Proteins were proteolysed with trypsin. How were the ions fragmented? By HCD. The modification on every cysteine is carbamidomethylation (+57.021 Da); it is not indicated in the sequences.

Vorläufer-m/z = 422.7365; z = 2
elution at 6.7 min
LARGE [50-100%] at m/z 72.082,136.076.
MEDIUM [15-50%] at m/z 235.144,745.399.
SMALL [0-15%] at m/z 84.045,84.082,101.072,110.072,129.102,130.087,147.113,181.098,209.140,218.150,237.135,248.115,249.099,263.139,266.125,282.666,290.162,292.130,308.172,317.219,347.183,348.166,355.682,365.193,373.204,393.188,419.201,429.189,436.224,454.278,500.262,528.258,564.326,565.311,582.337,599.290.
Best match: VYQHVAK, firm
Mods: none
Formula: C39H61N11O10
Error: -2.2 ppm
Matched intensity: 90%
Cleavages seen: 6 of 6
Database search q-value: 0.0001
Annotated peaks: 147.113 (y1), 218.150 (y2), 317.219 (y3), 454.278 (y4), 582.337 (y5), 745.399 (y6), 373.204 (y6++), 263.139 (b2), 528.258 (b4), 129.102 (y1-H2O), 130.087 (y1-NH3), 565.311 (y5-NH3), 235.144 (a2), 500.262 (a4), 209.140 (int(HV-CO)), 237.135 (int(HV)), 266.125 (int(QH)), 292.130 (int(YQ)), 308.172 (int(HVA)), 365.193 (int(QHV)), 429.189 (int(YQH)), 72.082 (imm V), 84.045 (imm Q-NH3), 84.082 (imm K-NH3), 101.072 (imm Q), 110.072 (imm H), 136.076 (imm Y)